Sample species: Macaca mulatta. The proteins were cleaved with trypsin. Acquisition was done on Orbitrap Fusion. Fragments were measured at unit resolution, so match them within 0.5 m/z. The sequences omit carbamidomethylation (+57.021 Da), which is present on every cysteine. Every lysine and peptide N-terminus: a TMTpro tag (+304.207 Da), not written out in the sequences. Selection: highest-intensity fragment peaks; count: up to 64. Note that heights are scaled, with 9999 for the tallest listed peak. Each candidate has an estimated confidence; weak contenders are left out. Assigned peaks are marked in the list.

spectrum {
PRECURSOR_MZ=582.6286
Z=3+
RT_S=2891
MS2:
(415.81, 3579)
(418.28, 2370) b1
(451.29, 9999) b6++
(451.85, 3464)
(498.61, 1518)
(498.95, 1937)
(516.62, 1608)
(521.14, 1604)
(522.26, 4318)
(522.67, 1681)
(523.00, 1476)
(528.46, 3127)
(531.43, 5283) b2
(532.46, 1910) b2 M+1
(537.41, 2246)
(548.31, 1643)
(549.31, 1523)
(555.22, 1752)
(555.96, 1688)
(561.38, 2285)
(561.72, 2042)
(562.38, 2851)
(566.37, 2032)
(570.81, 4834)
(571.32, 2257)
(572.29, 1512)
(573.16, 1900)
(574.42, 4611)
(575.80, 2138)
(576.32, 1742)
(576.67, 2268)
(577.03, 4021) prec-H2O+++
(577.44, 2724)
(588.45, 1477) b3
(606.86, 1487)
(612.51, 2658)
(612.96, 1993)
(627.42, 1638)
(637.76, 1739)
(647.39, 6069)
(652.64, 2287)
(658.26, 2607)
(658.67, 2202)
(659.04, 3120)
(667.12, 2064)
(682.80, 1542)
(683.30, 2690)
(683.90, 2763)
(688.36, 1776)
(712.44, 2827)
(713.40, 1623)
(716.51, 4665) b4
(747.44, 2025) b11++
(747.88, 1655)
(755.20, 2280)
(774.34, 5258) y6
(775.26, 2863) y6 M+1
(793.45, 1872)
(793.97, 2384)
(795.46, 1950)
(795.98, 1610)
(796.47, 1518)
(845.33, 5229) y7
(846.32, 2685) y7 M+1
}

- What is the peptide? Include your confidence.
  LLGQNAASCHHAY
ID confidence: very strong, 99%

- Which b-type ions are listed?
  b1, b2, b3, b4, b6 and b11.